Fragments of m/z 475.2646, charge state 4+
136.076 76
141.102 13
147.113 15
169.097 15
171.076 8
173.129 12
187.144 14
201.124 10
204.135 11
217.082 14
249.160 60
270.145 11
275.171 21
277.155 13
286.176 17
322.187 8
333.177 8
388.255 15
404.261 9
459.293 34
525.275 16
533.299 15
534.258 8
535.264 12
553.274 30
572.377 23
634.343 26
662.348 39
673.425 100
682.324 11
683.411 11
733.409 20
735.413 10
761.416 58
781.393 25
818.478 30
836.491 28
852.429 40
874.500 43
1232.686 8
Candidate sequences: {"GSHSLAIASSLLVEETRK": "90%"}
Modified residues: none
Mass error: +1.3 ppm
Explained intensity: 26%
Cleavages seen: 8 of 17
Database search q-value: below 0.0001
Ions assigned:
147.113 y1
404.261 y3
525.275 a6
533.299 y4
535.264 b6-H2O
553.274 b6
662.348 y5
761.416 y6
874.500 y7
1232.686 y11

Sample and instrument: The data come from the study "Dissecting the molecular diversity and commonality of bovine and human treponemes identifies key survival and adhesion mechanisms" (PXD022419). Conditions of this sample: organism: Treponema phagedenis; material: cell pellet. The protein sample was treated with trypsin for digestion. Data were collected on Q Exactive.